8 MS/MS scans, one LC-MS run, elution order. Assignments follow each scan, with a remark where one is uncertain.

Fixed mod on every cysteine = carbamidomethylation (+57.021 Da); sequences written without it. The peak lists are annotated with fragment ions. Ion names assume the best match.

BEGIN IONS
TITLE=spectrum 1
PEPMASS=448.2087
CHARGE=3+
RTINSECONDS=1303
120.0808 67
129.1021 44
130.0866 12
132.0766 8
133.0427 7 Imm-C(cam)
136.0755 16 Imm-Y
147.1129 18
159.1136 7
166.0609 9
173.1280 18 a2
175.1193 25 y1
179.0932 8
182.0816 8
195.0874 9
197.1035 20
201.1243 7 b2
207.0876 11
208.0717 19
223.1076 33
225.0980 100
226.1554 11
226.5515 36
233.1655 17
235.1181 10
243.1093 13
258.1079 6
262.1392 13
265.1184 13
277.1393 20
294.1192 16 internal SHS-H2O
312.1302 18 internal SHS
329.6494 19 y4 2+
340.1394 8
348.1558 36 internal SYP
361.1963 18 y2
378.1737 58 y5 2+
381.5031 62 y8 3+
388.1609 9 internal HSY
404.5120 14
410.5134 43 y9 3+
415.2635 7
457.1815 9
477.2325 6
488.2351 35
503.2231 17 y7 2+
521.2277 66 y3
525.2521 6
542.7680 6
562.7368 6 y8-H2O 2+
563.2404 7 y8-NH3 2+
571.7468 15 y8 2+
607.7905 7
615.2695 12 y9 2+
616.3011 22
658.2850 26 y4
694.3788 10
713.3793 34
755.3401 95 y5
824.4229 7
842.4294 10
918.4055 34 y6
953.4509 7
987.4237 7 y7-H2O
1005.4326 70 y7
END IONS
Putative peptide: ISHSYPHCWR - 0.99
Theoretical neutral mass: 1341.6037 Da
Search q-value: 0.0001
Source protein: Isoleucine--tRNA ligase (ileS, Q9XDB4)
Taxon: Fervidobacterium pennivorans
Precursor neutral mass: 1341.604 Da

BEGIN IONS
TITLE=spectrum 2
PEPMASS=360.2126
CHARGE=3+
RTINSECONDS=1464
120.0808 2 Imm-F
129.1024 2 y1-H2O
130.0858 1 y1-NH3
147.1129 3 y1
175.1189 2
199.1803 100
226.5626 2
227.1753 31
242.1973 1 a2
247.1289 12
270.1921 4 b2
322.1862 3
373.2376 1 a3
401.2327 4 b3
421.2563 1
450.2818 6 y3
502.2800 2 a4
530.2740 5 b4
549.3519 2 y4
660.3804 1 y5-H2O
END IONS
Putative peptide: RIMEVFRK - 0.99
Theoretical neutral mass: 1077.6117 Da
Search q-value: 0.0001
Source protein: Phosphomannomutase (Ferpe_1295, H9UCY0)
Taxon: Fervidobacterium pennivorans
Precursor neutral mass: 1077.616 Da

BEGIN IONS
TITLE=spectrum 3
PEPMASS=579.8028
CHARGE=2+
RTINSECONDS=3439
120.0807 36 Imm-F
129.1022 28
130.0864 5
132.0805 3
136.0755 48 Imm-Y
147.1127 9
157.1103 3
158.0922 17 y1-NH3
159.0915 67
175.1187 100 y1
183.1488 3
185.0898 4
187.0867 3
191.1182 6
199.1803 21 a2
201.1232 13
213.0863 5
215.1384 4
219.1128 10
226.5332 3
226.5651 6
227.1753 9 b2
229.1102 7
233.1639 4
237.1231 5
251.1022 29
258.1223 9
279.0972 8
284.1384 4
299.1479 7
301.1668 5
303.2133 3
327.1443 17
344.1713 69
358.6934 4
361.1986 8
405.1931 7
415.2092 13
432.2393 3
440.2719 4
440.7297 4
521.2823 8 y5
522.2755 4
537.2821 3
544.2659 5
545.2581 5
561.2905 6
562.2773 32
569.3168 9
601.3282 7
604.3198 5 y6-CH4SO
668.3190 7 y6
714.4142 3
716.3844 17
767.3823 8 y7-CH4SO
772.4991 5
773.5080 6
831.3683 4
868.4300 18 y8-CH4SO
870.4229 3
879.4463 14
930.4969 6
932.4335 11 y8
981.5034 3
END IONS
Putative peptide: ILTYM(+15.99)GFAAR - 0.99
Theoretical neutral mass: 1157.5903 Da
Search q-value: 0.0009
Source protein: Ribosomal protein HS6-type (S12/L30/L7a) (Ferpe_0899, H9UBW8)
Taxon: Fervidobacterium pennivorans
Precursor neutral mass: 1157.591 Da

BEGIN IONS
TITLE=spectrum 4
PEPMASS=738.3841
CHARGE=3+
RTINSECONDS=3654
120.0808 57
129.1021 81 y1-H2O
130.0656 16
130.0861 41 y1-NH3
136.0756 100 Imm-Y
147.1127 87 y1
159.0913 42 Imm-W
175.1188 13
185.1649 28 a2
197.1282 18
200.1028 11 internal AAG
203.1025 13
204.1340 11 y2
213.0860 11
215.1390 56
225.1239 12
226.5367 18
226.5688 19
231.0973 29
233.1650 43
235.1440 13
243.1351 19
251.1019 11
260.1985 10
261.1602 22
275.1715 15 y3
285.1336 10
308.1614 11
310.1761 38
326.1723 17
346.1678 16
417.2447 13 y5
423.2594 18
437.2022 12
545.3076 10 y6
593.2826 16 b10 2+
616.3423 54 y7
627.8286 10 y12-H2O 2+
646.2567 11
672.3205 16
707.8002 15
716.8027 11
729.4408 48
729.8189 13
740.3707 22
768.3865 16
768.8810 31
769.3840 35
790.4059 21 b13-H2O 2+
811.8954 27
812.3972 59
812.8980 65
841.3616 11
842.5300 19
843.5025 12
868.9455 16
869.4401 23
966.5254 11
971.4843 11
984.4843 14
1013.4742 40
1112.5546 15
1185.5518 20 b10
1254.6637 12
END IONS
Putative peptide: IVKHEGNYEDWLIAQAAAGK - 0.90
Theoretical neutral mass: 2212.1277 Da
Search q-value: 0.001
Source protein: Carbohydrate ABC transporter substrate-binding protein, CUT1 family (Ferpe_0815, H9UBN8)
Taxon: Fervidobacterium pennivorans
Precursor neutral mass: 2212.130 Da

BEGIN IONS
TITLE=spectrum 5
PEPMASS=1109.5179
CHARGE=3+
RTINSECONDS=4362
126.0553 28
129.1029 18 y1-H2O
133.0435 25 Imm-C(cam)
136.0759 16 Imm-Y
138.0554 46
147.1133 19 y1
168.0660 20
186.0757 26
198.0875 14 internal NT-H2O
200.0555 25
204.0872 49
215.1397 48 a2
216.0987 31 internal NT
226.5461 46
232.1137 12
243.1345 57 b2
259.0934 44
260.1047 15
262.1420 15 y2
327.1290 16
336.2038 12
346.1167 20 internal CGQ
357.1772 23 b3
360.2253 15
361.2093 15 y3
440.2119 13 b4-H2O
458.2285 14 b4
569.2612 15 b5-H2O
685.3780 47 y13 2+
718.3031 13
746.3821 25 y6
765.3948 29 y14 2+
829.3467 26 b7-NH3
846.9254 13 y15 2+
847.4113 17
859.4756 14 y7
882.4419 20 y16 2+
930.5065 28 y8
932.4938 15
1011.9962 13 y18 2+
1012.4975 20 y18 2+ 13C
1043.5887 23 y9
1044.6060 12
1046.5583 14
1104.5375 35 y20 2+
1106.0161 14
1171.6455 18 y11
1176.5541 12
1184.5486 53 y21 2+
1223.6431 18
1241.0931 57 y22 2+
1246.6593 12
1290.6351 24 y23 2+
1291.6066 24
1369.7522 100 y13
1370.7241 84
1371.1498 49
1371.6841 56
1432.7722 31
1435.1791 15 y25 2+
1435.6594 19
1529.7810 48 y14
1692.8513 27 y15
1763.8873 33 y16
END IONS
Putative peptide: LENTECVLCGQCVAYCPTGALAIRNDVDK - 0.99
Theoretical neutral mass: 3325.5200 Da
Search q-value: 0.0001
Source protein: Hydrogenase, Fe-only (Ferpe_0862, H9UBT3)
Taxon: Fervidobacterium pennivorans
Precursor neutral mass: 3325.532 Da

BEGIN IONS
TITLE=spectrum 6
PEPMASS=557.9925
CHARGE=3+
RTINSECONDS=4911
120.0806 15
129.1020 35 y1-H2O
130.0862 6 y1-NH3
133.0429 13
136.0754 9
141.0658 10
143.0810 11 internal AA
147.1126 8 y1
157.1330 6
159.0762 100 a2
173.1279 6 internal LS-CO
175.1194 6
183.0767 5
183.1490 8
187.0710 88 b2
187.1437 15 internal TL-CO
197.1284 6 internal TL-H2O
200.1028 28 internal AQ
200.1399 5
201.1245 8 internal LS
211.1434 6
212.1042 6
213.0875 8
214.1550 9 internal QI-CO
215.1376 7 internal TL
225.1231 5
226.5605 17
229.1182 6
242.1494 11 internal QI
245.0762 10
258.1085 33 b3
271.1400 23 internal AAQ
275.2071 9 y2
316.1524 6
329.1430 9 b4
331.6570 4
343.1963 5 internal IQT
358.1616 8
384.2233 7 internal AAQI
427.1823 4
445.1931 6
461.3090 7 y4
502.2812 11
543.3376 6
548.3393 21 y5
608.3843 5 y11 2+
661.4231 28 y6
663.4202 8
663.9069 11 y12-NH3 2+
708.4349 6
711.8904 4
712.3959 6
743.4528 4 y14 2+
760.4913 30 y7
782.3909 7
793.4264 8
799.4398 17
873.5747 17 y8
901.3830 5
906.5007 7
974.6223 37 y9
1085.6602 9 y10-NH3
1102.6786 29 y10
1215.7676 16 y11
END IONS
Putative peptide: DAAAQIQTLVLSSVKK - 0.99
Theoretical neutral mass: 1670.9567 Da
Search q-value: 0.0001
Source protein: Methyl-accepting chemotaxis protein (Ferpe_0367, H9UAG4)
Taxon: Fervidobacterium pennivorans
Precursor neutral mass: 1670.956 Da

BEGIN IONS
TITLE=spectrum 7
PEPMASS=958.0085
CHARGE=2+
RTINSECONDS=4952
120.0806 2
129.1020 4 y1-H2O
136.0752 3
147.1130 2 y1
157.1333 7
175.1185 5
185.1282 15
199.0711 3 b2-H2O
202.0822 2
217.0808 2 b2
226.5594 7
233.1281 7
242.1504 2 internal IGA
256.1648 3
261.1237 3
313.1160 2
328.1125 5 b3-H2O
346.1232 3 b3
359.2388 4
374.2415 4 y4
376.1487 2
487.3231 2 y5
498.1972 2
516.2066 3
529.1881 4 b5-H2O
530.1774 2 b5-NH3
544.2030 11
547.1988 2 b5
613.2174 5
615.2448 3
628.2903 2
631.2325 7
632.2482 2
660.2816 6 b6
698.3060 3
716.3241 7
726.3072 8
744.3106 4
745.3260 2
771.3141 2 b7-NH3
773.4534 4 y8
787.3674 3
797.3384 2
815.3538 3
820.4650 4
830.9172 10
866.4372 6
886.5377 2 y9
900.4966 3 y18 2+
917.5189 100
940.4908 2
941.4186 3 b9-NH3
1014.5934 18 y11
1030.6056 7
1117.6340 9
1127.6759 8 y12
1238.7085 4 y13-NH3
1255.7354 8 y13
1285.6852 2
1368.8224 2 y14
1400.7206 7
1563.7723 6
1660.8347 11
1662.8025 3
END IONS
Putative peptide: DTESNIQIGAINATIGAVK - 0.99
Theoretical neutral mass: 1914.0058 Da
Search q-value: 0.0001
Source protein: Type III pantothenate kinase (coaX, H9UDE0)
Taxon: Fervidobacterium pennivorans
Precursor neutral mass: 1914.002 Da

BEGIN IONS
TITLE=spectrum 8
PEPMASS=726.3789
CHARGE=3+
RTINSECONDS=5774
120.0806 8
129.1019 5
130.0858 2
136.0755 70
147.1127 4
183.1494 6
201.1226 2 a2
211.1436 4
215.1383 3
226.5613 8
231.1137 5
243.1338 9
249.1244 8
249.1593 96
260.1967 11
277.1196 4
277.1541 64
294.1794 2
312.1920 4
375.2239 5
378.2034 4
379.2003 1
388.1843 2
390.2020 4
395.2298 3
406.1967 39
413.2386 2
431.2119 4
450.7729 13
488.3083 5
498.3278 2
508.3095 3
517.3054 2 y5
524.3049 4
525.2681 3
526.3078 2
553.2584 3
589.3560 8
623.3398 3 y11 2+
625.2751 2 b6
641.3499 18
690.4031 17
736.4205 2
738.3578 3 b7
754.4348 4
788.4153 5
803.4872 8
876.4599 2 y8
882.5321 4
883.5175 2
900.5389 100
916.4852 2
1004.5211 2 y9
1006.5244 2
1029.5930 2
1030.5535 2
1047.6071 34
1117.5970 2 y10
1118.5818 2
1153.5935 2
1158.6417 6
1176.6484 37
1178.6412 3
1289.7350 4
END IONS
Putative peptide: IDMGHALPPQLQDMIISAAR - 0.80
Precursor neutral mass: 2176.115 Da
Probable second peptide in the scan: YLEFPITTLDLK (2+), giving y1 (147.1127) | y2 (260.1967) | b2 (277.1541) | y3 (375.2239) | b3 (406.1967) | y4 (488.3083) | y5 (589.3560) | y6 (690.4031) | y7 (803.4872) | y8 (900.5389) | y9 (1047.6071) | y10 (1176.6484) | y11 (1289.7350)

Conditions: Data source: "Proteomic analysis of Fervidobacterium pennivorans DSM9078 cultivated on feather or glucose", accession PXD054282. The sample under study is from Fervidobacterium pennivorans DSM 9078. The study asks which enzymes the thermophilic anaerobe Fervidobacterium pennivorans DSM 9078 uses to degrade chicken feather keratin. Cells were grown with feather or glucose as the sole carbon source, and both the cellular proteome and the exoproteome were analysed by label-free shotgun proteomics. Experimental condition: strain: DSM 9078; genome: CP003260. Proteolysis was carried out with trypsin. Spectra from Orbitrap Exploris 480.